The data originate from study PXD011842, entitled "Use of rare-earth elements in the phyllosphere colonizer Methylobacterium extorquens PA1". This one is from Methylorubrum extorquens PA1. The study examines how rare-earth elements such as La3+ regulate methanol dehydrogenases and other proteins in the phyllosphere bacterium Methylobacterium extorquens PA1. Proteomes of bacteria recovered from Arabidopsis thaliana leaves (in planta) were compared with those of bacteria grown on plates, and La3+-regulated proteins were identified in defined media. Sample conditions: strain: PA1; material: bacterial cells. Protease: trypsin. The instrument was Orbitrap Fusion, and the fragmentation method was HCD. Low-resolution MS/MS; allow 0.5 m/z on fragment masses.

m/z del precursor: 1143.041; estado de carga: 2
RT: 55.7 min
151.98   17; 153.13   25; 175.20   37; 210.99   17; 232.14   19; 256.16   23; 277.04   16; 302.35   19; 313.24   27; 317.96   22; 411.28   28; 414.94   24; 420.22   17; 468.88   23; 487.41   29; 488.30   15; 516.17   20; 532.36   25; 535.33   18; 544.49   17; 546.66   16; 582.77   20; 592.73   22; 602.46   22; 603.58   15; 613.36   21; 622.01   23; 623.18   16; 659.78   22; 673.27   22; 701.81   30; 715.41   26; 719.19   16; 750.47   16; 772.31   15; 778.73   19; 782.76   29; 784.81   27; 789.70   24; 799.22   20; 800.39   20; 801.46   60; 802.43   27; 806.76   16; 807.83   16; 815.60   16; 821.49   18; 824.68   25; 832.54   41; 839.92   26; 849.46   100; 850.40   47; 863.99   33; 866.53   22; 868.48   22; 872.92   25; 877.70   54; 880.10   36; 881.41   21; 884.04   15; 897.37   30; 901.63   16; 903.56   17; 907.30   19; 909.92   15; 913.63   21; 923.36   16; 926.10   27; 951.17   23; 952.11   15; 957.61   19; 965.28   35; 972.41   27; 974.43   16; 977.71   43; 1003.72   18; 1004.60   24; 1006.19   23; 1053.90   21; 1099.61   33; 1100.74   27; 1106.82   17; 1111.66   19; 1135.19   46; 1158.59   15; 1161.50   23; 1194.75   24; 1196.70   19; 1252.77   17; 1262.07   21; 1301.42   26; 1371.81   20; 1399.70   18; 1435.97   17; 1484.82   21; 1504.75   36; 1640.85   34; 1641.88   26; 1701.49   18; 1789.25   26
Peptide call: AFIEALHDEC[Carbamidomethyl]QAVAGANGNAAR (secure, 99%)
PTMs: carbamidomethylation on C10; Elemental formula: C95H149N31O33S; Intensity explained: 20%; Bond coverage: 10 of 21
Annotated peaks:
175.20,y1
488.30,y5
532.36,b5
602.46,y6
673.27,y7
801.46,y9
802.43,y9+i
877.70,y17(2+)
897.37,b8
977.71,y19(2+)
1099.61,y12
1100.74,y12+i
1158.59,a10
1484.82,b13
1640.85,y16
1641.88,y16+i